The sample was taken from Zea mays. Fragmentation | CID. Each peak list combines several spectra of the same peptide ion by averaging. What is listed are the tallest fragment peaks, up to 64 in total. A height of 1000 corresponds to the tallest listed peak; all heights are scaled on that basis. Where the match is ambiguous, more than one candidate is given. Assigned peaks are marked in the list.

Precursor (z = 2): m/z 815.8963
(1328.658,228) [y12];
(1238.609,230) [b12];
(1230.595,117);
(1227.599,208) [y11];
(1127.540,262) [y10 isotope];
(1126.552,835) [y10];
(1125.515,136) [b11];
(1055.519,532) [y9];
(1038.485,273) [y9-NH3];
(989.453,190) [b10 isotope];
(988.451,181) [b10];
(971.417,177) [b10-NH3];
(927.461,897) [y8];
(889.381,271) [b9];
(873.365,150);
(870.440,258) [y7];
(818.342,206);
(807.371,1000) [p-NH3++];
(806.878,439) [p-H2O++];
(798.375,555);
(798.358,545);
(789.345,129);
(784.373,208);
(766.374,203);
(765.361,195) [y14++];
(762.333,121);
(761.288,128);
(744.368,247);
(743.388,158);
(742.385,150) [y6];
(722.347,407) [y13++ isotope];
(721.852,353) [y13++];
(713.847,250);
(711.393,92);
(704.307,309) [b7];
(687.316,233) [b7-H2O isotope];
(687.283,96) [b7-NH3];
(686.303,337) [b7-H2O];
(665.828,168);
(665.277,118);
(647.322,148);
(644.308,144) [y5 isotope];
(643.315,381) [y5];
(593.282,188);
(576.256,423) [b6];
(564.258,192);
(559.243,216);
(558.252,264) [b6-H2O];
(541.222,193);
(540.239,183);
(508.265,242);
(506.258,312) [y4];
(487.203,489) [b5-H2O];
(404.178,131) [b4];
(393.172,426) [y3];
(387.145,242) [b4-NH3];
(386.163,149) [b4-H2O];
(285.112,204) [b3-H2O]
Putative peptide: TSNTTAQGQVHIMDK
Posterior probability: 99%
Next best: none close
Modified residues: none | Elemental formula: C66H111N21O25S | Theoretical neutral mass: 1629.7781 Da | Order taken from the database: M13-K15